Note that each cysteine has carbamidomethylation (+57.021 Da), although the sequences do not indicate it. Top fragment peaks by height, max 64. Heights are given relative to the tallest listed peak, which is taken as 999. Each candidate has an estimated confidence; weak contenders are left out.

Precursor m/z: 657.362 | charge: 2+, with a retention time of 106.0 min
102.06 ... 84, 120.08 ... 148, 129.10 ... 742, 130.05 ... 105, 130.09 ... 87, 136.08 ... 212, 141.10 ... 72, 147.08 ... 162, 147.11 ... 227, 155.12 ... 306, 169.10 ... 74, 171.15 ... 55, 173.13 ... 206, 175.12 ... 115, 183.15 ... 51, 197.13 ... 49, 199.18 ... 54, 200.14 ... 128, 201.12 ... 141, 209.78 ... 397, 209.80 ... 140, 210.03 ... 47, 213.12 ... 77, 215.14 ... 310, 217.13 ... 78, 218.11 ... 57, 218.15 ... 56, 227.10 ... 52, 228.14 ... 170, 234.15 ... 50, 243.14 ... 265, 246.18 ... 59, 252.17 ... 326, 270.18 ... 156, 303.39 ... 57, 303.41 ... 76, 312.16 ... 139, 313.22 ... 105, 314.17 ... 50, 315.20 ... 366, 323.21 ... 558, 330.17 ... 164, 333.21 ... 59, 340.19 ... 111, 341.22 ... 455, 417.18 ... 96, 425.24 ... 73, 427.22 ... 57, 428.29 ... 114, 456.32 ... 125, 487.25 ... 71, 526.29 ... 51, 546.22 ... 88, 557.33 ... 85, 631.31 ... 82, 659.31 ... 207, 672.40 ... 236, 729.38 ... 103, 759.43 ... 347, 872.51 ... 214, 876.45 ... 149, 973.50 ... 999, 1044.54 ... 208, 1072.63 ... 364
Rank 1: [Formyl]-LKAPFGDELPAK (confidence 90%)
Modifications: formylation on the N-terminus | Monoisotopic mass: 1312.7027 Da | Backbone bonds with an ion: 9 of 11 | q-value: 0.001 | Taxon: Drosophila melanogaster | Observed mass: 1312.709 Da
What each peak is:
973.50	y9
129.10	y1-H2O
323.21	b3-H2O
341.22	b3
315.20	y3
252.17	b2-H2O
147.11	y1
1044.54	y10
659.31	int. PFGDEL
270.18	b2
876.45	y8
120.08	imm. F
201.12	y2-NH3
200.14	y2-H2O
428.29	y4
340.19	int. ELP
313.22	a3
729.38	y7
417.18	int. PFGD
546.22	int. PFGDE
130.09	y1-NH3
557.33	y5
102.06	imm. E
487.25	y9++
218.15	y2

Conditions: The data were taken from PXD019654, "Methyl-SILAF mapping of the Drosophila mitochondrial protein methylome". The sample derives from Drosophila melanogaster. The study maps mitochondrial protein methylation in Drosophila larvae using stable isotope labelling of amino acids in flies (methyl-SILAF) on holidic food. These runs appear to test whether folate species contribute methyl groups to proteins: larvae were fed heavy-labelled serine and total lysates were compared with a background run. Larvae grown on holidic food with light or isotope-labelled serine; total larval proteins reduced, alkylated, trypsin-digested, desalted on C18; LC-MS/MS on Q Exactive HF. Proteins were proteolysed with trypsin. Fragmentation method: HCD.